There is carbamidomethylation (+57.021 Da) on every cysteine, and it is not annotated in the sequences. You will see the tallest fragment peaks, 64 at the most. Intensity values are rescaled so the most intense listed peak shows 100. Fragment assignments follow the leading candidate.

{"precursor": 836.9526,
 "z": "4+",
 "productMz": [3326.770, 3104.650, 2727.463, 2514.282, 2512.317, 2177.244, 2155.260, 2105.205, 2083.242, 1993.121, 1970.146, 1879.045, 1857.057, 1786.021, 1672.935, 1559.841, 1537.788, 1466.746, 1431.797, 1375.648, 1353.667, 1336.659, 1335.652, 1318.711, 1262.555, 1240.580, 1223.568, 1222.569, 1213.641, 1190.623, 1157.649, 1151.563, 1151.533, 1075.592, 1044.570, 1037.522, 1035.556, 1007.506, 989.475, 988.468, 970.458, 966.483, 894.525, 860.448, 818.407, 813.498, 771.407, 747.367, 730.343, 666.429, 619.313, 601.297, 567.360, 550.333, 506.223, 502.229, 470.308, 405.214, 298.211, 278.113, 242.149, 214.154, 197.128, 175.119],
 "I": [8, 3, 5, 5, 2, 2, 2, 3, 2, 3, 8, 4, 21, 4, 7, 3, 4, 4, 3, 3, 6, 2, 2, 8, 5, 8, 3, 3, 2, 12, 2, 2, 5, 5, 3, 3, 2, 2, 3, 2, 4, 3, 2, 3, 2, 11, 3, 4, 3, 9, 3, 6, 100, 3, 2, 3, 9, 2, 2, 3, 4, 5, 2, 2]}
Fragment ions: no assignments
Assignment: unassigned
Precursor neutral mass: 3343.781 Da

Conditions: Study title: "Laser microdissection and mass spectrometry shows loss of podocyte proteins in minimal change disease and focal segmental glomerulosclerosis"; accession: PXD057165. The sample was obtained from Homo sapiens. Sample details: material: kidney glomeruli (laser-microdissected, FFPE biopsy); clinical group: membranous nephropathy. Protease: trypsin. Spectra from Q Exactive.